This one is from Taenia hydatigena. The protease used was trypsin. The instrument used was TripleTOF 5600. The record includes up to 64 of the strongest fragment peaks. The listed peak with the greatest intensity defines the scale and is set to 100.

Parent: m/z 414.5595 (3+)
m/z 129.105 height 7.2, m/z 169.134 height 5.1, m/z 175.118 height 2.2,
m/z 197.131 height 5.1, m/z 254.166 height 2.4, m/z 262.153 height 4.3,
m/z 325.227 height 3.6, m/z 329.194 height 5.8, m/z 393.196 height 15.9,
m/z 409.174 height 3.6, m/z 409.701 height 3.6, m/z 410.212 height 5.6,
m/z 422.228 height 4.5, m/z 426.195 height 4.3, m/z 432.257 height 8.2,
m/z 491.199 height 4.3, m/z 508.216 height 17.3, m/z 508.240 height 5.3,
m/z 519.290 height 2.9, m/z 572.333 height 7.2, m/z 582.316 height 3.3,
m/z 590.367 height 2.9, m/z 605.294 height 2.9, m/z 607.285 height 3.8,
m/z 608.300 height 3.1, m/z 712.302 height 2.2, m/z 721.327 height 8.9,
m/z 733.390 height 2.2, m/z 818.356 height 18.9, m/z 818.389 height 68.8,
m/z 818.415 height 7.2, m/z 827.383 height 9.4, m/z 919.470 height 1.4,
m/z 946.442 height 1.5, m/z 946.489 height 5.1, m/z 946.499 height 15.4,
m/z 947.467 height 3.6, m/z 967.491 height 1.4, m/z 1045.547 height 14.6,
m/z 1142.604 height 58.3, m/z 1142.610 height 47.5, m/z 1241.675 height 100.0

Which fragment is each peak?
175.118  y1 +R
262.153  y2 +S
393.196  y3 +M
508.216  y4 +D
607.285  y5 +V
721.327  y6 +N
818.389  y7 +P
409.701  y7(2+)
946.489  y8 +K
1045.547  y9 +V
1142.604  y10 +P
197.131  b2 +VP
491.199  y4-NH3
169.134  a2
1241.675  precursor
325.227  internal PVK

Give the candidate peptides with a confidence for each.
VPVKPNVDMSR (0.99)